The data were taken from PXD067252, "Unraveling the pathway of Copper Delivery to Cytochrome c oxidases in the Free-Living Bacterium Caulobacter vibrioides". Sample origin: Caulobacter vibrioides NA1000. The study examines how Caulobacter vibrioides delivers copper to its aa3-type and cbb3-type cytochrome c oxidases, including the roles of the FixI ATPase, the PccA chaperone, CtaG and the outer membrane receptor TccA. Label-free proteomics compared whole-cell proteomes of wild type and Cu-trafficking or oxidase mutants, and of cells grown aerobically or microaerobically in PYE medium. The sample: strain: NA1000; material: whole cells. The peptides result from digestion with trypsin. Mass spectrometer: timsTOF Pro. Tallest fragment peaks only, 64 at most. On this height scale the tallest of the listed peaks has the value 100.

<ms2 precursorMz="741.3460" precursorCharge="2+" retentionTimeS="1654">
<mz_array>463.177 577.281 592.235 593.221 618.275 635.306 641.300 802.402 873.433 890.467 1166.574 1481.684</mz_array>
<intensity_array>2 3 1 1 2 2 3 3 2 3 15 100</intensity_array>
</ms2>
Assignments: 635.306 -> y5, 890.467 -> y8 +AAL, 1166.574 -> y10 +FE, 641.300 -> y11++ +D, 463.177 -> b4, 592.235 -> b5 +E, 618.275 -> y5-NH3, 802.402 -> y7-NH3, 873.433 -> y8-NH3, 1481.684 -> precursor
Best candidate: AEDFEAALGSC(+57.02)RR - 90%
Mods: carbamidomethylation on C11
Chemical formula: C60H96N20O22S
Intensity explained: 97%
Precursor neutral mass: 1480.677 Da
Order not fixed by the main ion series: A1-E2, A6-L8, G9-R13